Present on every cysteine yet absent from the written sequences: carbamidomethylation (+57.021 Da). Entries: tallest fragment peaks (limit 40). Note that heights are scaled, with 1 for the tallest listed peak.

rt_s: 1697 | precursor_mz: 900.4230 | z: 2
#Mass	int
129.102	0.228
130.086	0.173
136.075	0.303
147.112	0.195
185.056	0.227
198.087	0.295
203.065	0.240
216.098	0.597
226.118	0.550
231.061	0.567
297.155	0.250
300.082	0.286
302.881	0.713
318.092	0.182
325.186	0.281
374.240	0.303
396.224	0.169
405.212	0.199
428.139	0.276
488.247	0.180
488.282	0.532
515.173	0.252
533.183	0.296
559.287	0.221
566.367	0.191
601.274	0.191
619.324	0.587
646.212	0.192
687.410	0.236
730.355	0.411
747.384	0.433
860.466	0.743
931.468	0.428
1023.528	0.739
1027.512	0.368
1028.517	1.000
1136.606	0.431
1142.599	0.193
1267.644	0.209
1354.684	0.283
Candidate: DDSQSMLYLQMNNLK
Confidence: almost certain
Competing matches: none in contention
Formula: C75H122N20O27S2
Monoisotopic mass: 1798.8230 Da
Observed mass: 1798.831 Da
Order taken from the database: N13-L14
Peak labels: 129.102 = y1-H2O | 130.086 = y1-NH3 | 136.075 = imm(Y) | 147.112 = y1 | 198.087 = int SQ-H2O | 203.065 = a2 | 216.098 = int SQ | 231.061 = b2 | 300.082 = b3-H2O | 318.092 = b3 | 374.240 = y3 | 405.212 = int YLQ | 428.139 = b4-H2O | 488.282 = y4 | 515.173 = b5-H2O | 533.183 = b5 | 619.324 = y5 | 646.212 = b6-H2O | 730.355 = y6-NH3 | 747.384 = y6 | 860.466 = y7 | 1023.528 = y8 | 1136.606 = y9 | 1267.644 = y10 | 1354.684 = y11

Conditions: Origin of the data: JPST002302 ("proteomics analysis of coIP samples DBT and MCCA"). The sample was taken from Mus musculus. Conditions of this sample: genotype: wild type; treatment: IgG control pull-down. The peptides come from proteins digested with trypsin. These are HCD spectra acquired on Q Exactive.